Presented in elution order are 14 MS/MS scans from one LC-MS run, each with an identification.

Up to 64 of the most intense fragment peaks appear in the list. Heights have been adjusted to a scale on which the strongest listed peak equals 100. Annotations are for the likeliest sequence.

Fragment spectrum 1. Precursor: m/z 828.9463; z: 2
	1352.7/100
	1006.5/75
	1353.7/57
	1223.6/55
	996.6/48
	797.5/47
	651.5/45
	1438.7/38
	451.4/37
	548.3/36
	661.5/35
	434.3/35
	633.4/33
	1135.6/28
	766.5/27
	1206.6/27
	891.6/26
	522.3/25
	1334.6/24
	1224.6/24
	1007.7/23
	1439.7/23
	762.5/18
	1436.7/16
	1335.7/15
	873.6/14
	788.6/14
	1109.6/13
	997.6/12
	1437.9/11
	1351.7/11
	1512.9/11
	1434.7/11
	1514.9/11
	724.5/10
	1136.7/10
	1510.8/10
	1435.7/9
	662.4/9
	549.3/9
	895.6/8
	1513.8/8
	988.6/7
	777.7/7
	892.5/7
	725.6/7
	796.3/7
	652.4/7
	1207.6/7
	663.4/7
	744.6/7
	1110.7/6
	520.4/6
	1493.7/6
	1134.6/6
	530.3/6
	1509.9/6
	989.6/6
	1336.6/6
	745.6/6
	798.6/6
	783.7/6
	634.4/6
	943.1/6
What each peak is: 451.4 y1 | 522.3 y2 | 651.5 y3 | 766.5 y4 | 895.6 y5 | 996.6 y6 | 1109.6 y7 | 1223.6 y8 | 434.3 b1 | 548.3 b2 | 661.5 b3 | 762.5 b4 | 891.6 b5 | 1006.5 b6 | 1135.6 b7 | 1206.6 b8 | 530.3 b2-H2O | 744.6 b4-H2O | 873.6 b5-H2O | 988.6 b6-H2O | 520.4 a2 | 633.4 a3 | 549.3 b2 13C | 652.4 y3 13C | 662.4 b3 13C | 892.5 b5 13C | 997.6 y6 13C | 1007.7 b6 13C | 1110.7 y7 13C | 1136.7 b7 13C | 1207.6 b8 13C | 1224.6 y8 13C
Proposed peptide: [+304.2054]-ENITEDEAK[+304.2054]
Confidence in the match: firm
Formula: C56[13C]14H117N17[15N]2O26
Mass error: -2.8 ppm
Protein match: BRO1 domain-containing protein BROX (Brox, Q4V8K5)
Protein positions: 133-141

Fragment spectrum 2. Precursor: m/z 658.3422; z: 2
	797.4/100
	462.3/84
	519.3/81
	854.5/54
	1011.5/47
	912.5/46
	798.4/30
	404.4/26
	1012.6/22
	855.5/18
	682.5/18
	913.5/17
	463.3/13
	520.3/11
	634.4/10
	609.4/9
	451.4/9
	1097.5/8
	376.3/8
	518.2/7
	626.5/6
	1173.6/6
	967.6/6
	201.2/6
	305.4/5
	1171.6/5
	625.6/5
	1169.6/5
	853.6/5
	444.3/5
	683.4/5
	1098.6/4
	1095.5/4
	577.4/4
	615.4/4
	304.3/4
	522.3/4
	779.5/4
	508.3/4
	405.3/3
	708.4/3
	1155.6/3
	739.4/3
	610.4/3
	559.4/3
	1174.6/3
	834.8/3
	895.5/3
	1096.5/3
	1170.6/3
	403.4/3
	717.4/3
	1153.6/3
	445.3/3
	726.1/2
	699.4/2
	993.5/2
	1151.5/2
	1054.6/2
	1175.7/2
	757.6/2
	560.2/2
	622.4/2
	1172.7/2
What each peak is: 462.3 y4 | 577.4 y5 | 634.4 y6 | 797.4 y7 | 912.5 y8 | 404.4 b1 | 519.3 b2 | 682.5 b3 | 739.4 b4 | 854.5 b5 | 967.6 b6 | 1054.6 b7 | 444.3 y4-H2O | 559.4 y5-H2O | 779.5 y7-H2O | 895.5 y8-NH3 | 376.3 a1 | 405.3 b1 13C | 463.3 y4 13C | 520.3 b2 13C | 683.4 b3 13C | 798.4 y7 13C | 855.5 b5 13C | 913.5 y8 13C
Proposed peptide: [+304.2054]-VDYGDISSR
Confidence in the match: firm
Formula: C49[13C]7H90N15[15N]O20
Mass error: -1.8 ppm
Protein match: Polypeptide N-acetylgalactosaminyltransferase 1 (Galnt1, Q10473)
Protein positions: 391-399

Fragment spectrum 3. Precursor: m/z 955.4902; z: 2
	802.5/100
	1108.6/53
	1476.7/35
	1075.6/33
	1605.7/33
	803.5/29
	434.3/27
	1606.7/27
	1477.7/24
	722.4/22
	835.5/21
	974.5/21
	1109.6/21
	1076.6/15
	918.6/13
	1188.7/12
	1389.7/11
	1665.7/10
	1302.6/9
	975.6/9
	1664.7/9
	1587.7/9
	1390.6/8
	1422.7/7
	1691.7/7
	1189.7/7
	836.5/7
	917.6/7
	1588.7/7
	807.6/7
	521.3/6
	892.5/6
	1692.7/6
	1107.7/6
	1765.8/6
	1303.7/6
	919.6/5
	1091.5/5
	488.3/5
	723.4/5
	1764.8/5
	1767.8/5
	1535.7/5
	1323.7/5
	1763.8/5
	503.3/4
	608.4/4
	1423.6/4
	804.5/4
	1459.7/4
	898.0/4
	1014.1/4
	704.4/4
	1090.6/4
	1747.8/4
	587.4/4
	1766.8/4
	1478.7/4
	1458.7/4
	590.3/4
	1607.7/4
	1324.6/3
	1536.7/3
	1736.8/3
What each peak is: 488.3 y4 | 587.4 y5 | 802.5 y7 | 917.6 y8 | 974.5 y9 | 1075.6 y10 | 1188.7 y11 | 1302.6 y12 | 1389.7 y13 | 1476.7 y14 | 434.3 b1 | 521.3 b2 | 608.4 b3 | 722.4 b4 | 835.5 b5 | 1108.6 b8 | 1323.7 b10 | 1422.7 b11 | 1535.7 b12 | 1664.7 b13 | 1458.7 y14-H2O | 1459.7 y14-NH3 | 503.3 b2-H2O | 590.3 b3-H2O | 704.4 b4-H2O | 918.6 b6-H2O | 1090.6 b8-H2O | 1091.5 b8-NH3 | 807.6 a5 | 723.4 b4 13C | 803.5 y7 13C | 836.5 b5 13C | 1076.6 y10 13C | 1109.6 b8 13C | 1189.7 y11 13C | 1303.7 y12 13C | 1324.6 b10 13C | 1390.6 y13 13C | 1423.6 b11 13C | 1477.7 y14 13C | 1536.7 b12 13C | 1665.7 b13 13C
Proposed peptide: [+304.2054]-ESSNLTGDSQVLEAR
Confidence in the match: firm
Formula: C71[13C]7H132N23[15N]O31
Mass error: -1.9 ppm
Protein match: Spectrin repeat containing nuclear envelope protein 1 (Syne1, A0ABK0LEP2)
Protein positions: 2419-2433

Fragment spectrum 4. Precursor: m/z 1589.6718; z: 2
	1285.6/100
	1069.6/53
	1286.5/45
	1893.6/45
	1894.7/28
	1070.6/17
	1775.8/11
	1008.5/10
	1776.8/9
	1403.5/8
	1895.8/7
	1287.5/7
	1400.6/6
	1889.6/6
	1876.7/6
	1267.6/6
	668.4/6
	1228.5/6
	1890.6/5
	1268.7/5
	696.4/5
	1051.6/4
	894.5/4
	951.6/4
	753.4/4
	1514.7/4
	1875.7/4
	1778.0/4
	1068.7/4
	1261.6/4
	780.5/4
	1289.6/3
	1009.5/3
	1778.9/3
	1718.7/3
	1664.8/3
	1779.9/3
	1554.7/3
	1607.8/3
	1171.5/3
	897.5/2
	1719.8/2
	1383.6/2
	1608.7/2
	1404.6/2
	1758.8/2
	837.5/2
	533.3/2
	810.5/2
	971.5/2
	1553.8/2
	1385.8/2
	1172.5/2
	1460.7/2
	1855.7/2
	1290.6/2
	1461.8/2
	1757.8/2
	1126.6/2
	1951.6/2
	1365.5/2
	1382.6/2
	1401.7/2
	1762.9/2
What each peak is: 780.5 y8 | 837.5 y9 | 894.5 y10 | 951.6 y11 | 1008.5 y12 | 1171.5 y13 | 1228.5 y14 | 1285.6 y15 | 1400.6 y16 | 1514.7 y17 | 1718.7 y19 | 1775.8 y20 | 533.3 b4 | 696.4 b5 | 753.4 b6 | 810.5 b7 | 897.5 b8 | 1069.6 b10 | 1126.6 b11 | 1289.6 b12 | 1403.5 b13 | 1460.7 b14 | 1607.8 b15 | 1664.8 b16 | 1893.6 b18 | 1267.6 y15-H2O | 1382.6 y16-H2O | 1383.6 y16-NH3 | 1554.7 y18-NH3 | 1757.8 y20-H2O | 1758.8 y20-NH3 | 1051.6 b10-H2O | 668.4 a5 | 1261.6 a12 | 1009.5 y12 13C | 1070.6 b10 13C | 1172.5 y13 13C | 1268.7 y15-H2O 13C | 1286.5 y15 13C | 1290.6 b12 13C | 1401.7 y16 13C | 1404.6 b13 13C | 1461.8 b14 13C | 1608.7 b15 13C | 1719.8 y19 13C | 1776.8 y20 13C | 1894.7 b18 13C
Proposed peptide: [+304.2054]-GGGGYGGSGDGYNGFGNDGGYGGGGPGYSGGSR
Confidence in the match: firm
Formula: C126[13C]7H184N41[15N]O50
Mass error: -1.9 ppm
Protein match: Heterogeneous nuclear ribonucleoprotein A1 (Hnrnpa1, A6KD00)
Protein positions: 233-265

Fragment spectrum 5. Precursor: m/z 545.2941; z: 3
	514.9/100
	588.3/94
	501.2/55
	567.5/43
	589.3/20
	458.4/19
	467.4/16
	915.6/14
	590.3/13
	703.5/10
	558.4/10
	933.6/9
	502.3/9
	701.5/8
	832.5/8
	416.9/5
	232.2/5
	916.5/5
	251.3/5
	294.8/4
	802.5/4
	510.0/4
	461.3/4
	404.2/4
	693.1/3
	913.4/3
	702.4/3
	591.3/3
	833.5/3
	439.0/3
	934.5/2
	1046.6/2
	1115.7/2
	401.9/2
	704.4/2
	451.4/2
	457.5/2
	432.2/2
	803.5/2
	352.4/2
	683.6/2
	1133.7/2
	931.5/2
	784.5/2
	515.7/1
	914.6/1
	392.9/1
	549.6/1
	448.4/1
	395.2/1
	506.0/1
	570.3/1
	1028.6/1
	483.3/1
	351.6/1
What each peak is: 232.2 y2 | 404.2 y4 | 501.2 y5 | 251.3 y5^2 | 588.3 y6 | 294.8 y6^2 | 701.5 y7 | 802.5 y8 | 931.5 y9 | 461.3 b2 | 703.5 b4 | 832.5 b5 | 933.6 b6 | 467.4 b6^2 | 1046.6 b7 | 1133.7 b8 | 567.5 b8^2 | 913.4 y9-H2O | 915.6 b6-H2O | 458.4 b6-H2O^2 | 514.9 b7-H2O^2 | 1115.7 b8-H2O | 558.4 b8-H2O^2 | 693.1 b11-H2O^2 | 502.3 y5 13C | 589.3 y6 13C | 702.4 y7 13C | 704.4 b4 13C | 803.5 y8 13C | 833.5 b5 13C | 914.6 y9-H2O 13C | 916.5 b6-H2O 13C | 934.5 b6 13C
Proposed peptide: [+304.2054]-GVEIETISPGDGR
Confidence in the match: firm
Formula: C62[13C]7H116N19[15N]O25
Mass error: -1.3 ppm
Protein match: Peptidyl-prolyl cis-trans isomerase FKBP1B (Fkbp1b, P97534)
Protein positions: 2-14

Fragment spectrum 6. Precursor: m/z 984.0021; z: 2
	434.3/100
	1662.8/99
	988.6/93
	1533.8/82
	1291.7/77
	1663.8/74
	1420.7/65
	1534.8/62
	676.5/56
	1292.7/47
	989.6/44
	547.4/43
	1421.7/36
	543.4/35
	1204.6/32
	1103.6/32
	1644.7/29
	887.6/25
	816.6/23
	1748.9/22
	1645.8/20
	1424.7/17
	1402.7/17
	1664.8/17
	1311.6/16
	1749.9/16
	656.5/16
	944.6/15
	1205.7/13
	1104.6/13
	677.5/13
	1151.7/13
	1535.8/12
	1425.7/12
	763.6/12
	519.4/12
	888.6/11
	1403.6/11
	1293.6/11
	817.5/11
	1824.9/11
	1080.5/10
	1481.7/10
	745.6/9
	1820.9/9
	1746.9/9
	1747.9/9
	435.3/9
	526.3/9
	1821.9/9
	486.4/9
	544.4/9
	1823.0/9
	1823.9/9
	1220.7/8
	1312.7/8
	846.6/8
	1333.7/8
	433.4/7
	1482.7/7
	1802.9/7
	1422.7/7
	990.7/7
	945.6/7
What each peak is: 486.4 y4 | 543.4 y5 | 656.5 y6 | 816.6 y7 | 887.6 y8 | 988.6 y9 | 1103.6 y10 | 1204.6 y11 | 1291.7 y12 | 1420.7 y13 | 1533.8 y14 | 434.3 b1 | 547.4 b2 | 676.5 b3 | 763.6 b4 | 1080.5 b7 | 1151.7 b8 | 1311.6 b9 | 1424.7 b10 | 1481.7 b11 | 526.3 y5-NH3 | 1402.7 y13-H2O | 745.6 b4-H2O | 846.6 b5-H2O | 519.4 a2 | 435.3 b1 13C | 544.4 y5 13C | 677.5 b3 13C | 817.5 y7 13C | 888.6 y8 13C | 989.6 y9 13C | 1104.6 y10 13C | 1205.7 y11 13C | 1292.7 y12 13C | 1312.7 b9 13C | 1403.6 y13-H2O 13C | 1421.7 y13 13C | 1425.7 b10 13C | 1482.7 b11 13C | 1534.8 y14 13C
Proposed peptide: [+304.2054]-EIESTDTAC[+57.0215]IGPTLR
Confidence in the match: firm
Formula: C75[13C]7H139N22[15N]O30S
Mass error: -4.5 ppm
Protein match: Exocyst complex component (Exoc6b, A0ABK0M2U2)
Protein positions: 23-37

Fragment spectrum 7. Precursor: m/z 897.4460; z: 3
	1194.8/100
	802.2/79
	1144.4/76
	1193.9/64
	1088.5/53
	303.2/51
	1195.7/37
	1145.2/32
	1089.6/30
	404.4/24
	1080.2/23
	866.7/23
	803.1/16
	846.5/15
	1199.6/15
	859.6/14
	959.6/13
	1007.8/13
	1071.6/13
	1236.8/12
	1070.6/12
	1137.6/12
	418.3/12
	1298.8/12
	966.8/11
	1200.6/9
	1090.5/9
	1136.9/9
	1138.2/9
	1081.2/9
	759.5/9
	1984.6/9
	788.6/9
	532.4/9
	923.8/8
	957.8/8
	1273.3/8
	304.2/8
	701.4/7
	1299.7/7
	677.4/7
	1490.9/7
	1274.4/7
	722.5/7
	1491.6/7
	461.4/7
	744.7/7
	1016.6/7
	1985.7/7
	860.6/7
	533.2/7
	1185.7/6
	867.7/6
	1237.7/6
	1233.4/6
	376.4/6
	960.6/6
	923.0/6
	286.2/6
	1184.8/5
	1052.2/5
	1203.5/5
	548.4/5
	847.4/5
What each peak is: 303.2 y2 | 418.3 y3 | 759.5 y6 | 846.5 y7 | 959.6 y8 | 1088.5 y9 | 1203.5 y10 | 1080.2 y20^2 | 1144.4 y22^2 | 404.4 b1 | 461.4 b2 | 532.4 b3 | 788.6 b7 | 859.6 b8 | 744.7 b13^2 | 802.2 b14^2 | 866.7 b15^2 | 923.0 b16^2 | 966.8 b17^2 | 1136.9 b20^2 | 1194.8 b21^2 | 286.2 y2-NH3 | 957.8 b17-H2O^2 | 376.4 a1 | 1070.6 y9-H2O or b19-H2O^2 | 847.4 y7 13C | 860.6 b8 13C | 960.6 y8 13C | 1089.6 y9 13C
Proposed peptide: [+304.2054]-VGAGAGAAPFREVDEISPEDDQR
Confidence in the match: firm
Formula: C107[13C]7H180N33[15N]O41
Mass error: -3.3 ppm
Protein match: RNA-binding protein 15 (Rbm15, M0R3Z8)
Protein positions: 348-370

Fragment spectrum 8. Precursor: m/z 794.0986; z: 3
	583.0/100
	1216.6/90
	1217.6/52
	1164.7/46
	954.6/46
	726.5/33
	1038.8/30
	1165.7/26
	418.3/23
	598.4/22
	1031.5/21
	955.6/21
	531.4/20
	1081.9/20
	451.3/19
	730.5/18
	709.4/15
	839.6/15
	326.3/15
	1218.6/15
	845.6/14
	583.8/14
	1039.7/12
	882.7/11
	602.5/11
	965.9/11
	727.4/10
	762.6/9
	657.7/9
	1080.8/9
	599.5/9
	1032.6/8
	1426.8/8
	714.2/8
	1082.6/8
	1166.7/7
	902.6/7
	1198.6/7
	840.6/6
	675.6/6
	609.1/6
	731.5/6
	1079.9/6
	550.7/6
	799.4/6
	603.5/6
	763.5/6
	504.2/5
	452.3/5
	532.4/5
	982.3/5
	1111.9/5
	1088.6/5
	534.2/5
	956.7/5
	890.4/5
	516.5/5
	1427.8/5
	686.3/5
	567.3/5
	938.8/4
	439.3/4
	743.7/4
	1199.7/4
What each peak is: 451.3 y1 | 598.4 y2 | 726.5 y3 | 839.6 y4 | 954.6 y5 | 1164.7 y7 | 583.0 y7^2 | 675.6 y9^2 | 982.3 y15^2 | 418.3 b1 | 531.4 b2 | 602.5 b3 | 730.5 b4 | 845.6 b5 | 902.6 b6 | 1031.5 b7 | 1088.6 b8 | 1216.6 b9 | 609.1 b9^2 | 657.7 b10^2 | 1426.8 b11 | 965.9 b15^2 | 709.4 y3-NH3 | 1198.6 b9-H2O | 762.6 b12-H2O^2 | 452.3 y1 13C | 532.4 b2 13C | 599.5 y2 13C | 603.5 b3 13C | 727.4 y3 13C | 731.5 b4 13C | 840.6 y4 13C | 955.6 y5 13C | 1032.6 b7 13C | 1165.7 y7 13C | 1217.6 b9 13C | 1427.8 b11 13C
Proposed peptide: [+304.2054]-ILAQDGEGQPIDIQM[+15.9949]K[+304.2054]
Confidence in the match: good
Formula: C89[13C]14H174N26[15N]2O33S
Mass error: -8.0 ppm
Protein match: Filamin B (Flnb, A0A0G2JXT8)
Protein positions: 682-697

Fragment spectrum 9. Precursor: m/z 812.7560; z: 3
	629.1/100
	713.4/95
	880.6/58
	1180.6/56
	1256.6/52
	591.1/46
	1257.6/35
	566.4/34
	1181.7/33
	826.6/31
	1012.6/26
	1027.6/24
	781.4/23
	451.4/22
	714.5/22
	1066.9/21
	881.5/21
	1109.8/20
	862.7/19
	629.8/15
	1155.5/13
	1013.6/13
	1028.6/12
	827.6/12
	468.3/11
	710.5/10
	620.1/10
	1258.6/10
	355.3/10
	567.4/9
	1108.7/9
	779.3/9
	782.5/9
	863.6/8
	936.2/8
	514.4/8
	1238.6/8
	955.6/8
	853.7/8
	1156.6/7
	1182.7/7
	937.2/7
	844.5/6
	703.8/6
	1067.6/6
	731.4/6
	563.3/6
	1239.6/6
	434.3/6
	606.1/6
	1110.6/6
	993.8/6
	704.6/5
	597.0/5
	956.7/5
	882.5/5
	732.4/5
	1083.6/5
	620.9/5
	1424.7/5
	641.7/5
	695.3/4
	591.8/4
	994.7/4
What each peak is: 451.4 y1 | 566.4 y2 | 713.4 y3 | 826.6 y4 | 955.6 y5 | 1012.6 y6 | 1083.6 y7 | 1180.6 y8 | 591.1 y8^2 | 779.3 y11^2 | 434.3 b1 | 563.3 b2 | 710.5 b3 | 781.4 b4 | 880.6 b5 | 1027.6 b6 | 514.4 b6^2 | 1155.5 b7 | 1256.6 b8 | 629.1 b8^2 | 1424.7 b10 | 862.7 b13^2 | 936.2 b14^2 | 695.3 y3-H2O | 1238.6 b8-H2O | 620.1 b8-H2O^2 | 703.8 b10-H2O^2 | 567.4 y2 13C | 714.5 y3 13C | 782.5 b4 13C | 827.6 y4 13C | 881.5 b5 13C | 956.7 y5 13C | 1013.6 y6 13C | 1028.6 b6 13C | 1156.6 b7 13C | 1181.7 y8 13C | 1257.6 b8 13C
Proposed peptide: [+304.2054]-EEFAVM[+15.9949]QTPAGELFDK[+304.2054]
Confidence in the match: firm
Formula: C95[13C]14H170N24[15N]2O34S
Mass error: -1.7 ppm

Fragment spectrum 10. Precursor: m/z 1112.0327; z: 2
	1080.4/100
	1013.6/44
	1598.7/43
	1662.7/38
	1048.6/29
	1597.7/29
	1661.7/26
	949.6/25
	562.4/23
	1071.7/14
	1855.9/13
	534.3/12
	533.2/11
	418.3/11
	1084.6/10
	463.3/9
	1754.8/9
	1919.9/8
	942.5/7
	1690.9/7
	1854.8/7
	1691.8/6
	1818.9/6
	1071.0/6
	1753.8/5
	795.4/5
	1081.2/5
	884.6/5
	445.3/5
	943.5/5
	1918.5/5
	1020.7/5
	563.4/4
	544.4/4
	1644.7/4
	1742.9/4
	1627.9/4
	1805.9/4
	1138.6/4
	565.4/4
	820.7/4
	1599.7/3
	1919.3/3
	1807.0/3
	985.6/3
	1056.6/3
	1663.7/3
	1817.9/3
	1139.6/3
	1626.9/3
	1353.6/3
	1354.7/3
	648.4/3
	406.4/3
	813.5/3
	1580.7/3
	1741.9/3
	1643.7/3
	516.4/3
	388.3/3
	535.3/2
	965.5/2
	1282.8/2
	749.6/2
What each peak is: 418.3 y3 | 533.2 y4 | 648.4 y5 | 795.4 y6 | 942.5 y7 | 1661.7 y13 | 1817.9 y15 | 406.4 b1 | 463.3 b2 | 562.4 b3 | 1690.9 b12 | 1805.9 b13 | 1643.7 y13-H2O | 1644.7 y13-NH3 | 1742.9 y14-H2O | 445.3 b2-H2O | 544.4 b3-H2O | 534.3 a3 | 563.4 b3 13C | 943.5 y7 13C | 1691.8 b12 13C | 1807.0 b13 13C
Proposed peptide: [+304.2054]-TGVPFSQM[+15.9949]IFFDDENR
Confidence in the match: firm
Formula: C92[13C]7H147N24[15N]O31S
Mass error: -5.0 ppm
Protein match: Magnesium-dependent phosphatase 1 (Mdp1, D4A4U3)
Protein positions: 111-126

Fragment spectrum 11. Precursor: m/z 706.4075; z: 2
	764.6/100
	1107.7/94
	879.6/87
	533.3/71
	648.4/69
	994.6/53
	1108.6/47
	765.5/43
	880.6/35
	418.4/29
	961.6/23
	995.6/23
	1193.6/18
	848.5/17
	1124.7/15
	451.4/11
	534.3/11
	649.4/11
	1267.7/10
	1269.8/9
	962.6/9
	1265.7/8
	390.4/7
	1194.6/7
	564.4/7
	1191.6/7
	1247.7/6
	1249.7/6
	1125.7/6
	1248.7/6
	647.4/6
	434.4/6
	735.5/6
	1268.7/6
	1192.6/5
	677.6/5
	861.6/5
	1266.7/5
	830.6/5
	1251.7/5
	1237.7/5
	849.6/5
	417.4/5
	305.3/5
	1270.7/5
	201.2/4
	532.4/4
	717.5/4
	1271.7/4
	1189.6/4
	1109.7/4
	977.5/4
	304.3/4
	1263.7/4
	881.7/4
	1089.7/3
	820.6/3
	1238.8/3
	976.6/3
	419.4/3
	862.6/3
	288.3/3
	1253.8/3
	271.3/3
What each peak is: 288.3 y2 | 451.4 y3 | 564.4 y4 | 677.6 y5 | 764.6 y6 | 879.6 y7 | 994.6 y8 | 418.4 b1 | 533.3 b2 | 648.4 b3 | 735.5 b4 | 848.5 b5 | 961.6 b6 | 1124.7 b7 | 1237.7 b8 | 434.4 y3-NH3 | 861.6 y7-H2O | 976.6 y8-H2O | 977.5 y8-NH3 | 717.5 b4-H2O | 830.6 b5-H2O | 390.4 a1 | 820.6 a5 | 419.4 b1 13C | 534.3 b2 13C | 649.4 b3 13C | 765.5 y6 13C | 849.6 b5 13C | 880.6 y7 13C | 962.6 b6 13C | 995.6 y8 13C | 1125.7 b7 13C | 1238.8 b8 13C
Proposed peptide: [+304.2054]-LDDSLLYLR
Confidence in the match: firm
Formula: C57[13C]7H106N15[15N]O19
Mass error: -1.5 ppm
Protein match: Large ribosomal subunit protein bL19m (Mrpl19, A6IAH2)
Protein positions: 183-191

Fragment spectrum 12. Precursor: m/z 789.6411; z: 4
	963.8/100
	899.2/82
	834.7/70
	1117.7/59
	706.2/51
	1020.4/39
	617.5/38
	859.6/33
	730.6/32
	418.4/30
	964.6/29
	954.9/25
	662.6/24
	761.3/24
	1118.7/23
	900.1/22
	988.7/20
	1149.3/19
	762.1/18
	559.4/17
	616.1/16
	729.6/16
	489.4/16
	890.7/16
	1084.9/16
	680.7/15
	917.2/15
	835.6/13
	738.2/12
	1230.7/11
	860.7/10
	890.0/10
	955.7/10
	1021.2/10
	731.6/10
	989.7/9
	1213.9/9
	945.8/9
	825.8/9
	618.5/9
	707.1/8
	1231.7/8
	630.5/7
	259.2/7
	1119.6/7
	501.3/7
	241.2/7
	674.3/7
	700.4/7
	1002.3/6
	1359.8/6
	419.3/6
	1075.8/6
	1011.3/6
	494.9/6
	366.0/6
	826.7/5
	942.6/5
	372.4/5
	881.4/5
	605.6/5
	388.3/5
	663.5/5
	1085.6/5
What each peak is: 605.6 y9^2 | 662.6 y10^2 | 706.2 y11^2 | 834.7 y13^2 | 899.2 y14^2 | 963.8 y15^2 | 1020.4 y16^2 | 1084.9 y17^2 | 1149.3 y18^2 | 1213.9 y19^2 | 418.4 b1 | 489.4 b2 | 617.5 b3 | 730.6 b4 | 859.6 b5 | 988.7 b6 | 494.9 b6^2 | 1117.7 b7 | 559.4 b7^2 | 1230.7 b8 | 616.1 b8^2 | 1359.8 b9 | 917.2 b13^2 | 1075.8 y17-H2O^2 | 680.7 y16^3 or b9^2 | 890.0 y14-H2O^2 or y21^3 | 419.3 b1 13C | 618.5 b3 13C | 731.6 b4 13C | 860.7 b5 13C | 989.7 b6 13C | 1118.7 b7 13C | 1231.7 b8 13C
Proposed peptide: [+304.2054]-IAQLEEELEEEQSNM[+15.9949]ELLNDRFR
Confidence in the match: firm
Formula: C126[13C]7H215N36[15N]O49S
Mass error: -1.3 ppm
Protein match: Myosin-10 (Myh10, Q9JLT0)
Protein positions: 1738-1760

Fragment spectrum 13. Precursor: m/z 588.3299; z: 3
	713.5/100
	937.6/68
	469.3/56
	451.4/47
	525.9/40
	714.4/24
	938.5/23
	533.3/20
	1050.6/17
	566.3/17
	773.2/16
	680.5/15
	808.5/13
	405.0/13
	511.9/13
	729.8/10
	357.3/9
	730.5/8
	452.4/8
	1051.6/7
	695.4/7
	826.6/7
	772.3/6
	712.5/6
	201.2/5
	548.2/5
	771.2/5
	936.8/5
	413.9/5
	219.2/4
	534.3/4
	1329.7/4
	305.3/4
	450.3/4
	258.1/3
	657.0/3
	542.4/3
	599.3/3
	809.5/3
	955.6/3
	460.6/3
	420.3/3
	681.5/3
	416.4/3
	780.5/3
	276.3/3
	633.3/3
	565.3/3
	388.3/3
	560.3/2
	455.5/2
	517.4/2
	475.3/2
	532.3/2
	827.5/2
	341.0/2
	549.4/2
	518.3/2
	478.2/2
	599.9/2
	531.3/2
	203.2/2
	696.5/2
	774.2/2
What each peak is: 451.4 y1 | 566.3 y2 | 713.5 y3 | 357.3 y3^2 | 826.6 y4 | 413.9 y4^2 | 955.6 y5 | 542.4 y6^2 | 420.3 b1 | 680.5 b3 | 808.5 b4 | 937.6 b5 | 469.3 b5^2 | 1050.6 b6 | 525.9 b6^2 | 657.0 b8^2 | 695.4 y3-H2O | 405.0 b4^2 or y4-H2O^2 | 533.3 b2 or y6-H2O^2 | 452.4 y1 13C | 681.5 b3 13C | 696.5 y3-H2O 13C | 714.4 y3 13C | 827.5 y4 13C | 938.5 b5 13C | 1051.6 b6 13C
Proposed peptide: [+304.2054]-DIFQEIFDK[+304.2054]
Confidence in the match: firm
Formula: C68[13C]14H127N17[15N]2O23
Mass error: -4.8 ppm
Protein match: Isocitrate dehydrogenase [NADP], mitochondrial (Idh2, P56574)
Protein positions: 264-272

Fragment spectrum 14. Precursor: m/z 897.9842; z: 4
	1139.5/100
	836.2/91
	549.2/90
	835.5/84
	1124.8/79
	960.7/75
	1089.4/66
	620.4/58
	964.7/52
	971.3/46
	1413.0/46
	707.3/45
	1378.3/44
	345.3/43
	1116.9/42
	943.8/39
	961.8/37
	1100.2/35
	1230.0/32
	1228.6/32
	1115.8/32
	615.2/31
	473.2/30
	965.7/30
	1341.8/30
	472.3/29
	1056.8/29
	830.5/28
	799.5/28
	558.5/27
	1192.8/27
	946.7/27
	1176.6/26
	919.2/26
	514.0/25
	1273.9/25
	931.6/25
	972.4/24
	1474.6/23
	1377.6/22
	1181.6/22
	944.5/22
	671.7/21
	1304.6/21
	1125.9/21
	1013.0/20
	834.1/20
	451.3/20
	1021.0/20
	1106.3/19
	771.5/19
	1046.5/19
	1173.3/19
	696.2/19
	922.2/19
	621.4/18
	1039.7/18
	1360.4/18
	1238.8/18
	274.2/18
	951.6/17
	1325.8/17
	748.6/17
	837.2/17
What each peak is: 274.2 y2 | 345.3 y3 | 473.2 y4 | 620.4 y5 | 748.6 y6 | 835.5 y7 | 964.7 y8 | 960.7 y18^2 | 1089.4 y20^2 | 1124.8 y21^2 | 830.5 b5 | 943.8 b6 | 1115.8 b8 | 558.5 b8^2 | 1341.8 b10 | 671.7 b10^2 | 1413.0 b11 | 971.3 b16^2 | 1021.0 b17^2 | 951.6 y18-H2O^2 | 1304.6 b23-H2O^2 | 1228.6 b9 or y23-H2O^2 | 621.4 y5 13C | 965.7 y8 13C
Proposed peptide: [+304.2054]-LINNAITALLAQEGDVVASNAELESQFQAVR
Confidence in the match: firm
Formula: C149[13C]7H258N43[15N]O52
Mass error: -0.7 ppm
Protein match: DnaJ heat shock protein family (Hsp40) member C13 (Dnajc13, A0A8I6AFJ7)
Protein positions: 403-433

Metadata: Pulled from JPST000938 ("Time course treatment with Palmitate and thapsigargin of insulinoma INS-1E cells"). Taxon: Rattus rattus. Experimental condition: material: INS-1E insulinoma cells; strain: INS-1E. Cleavage enzyme: trypsin. Acquisition details: instrument LTQ Orbitrap Velos, fragmentation CID. Fragment masses are of low resolution, good to about 0.5 m/z.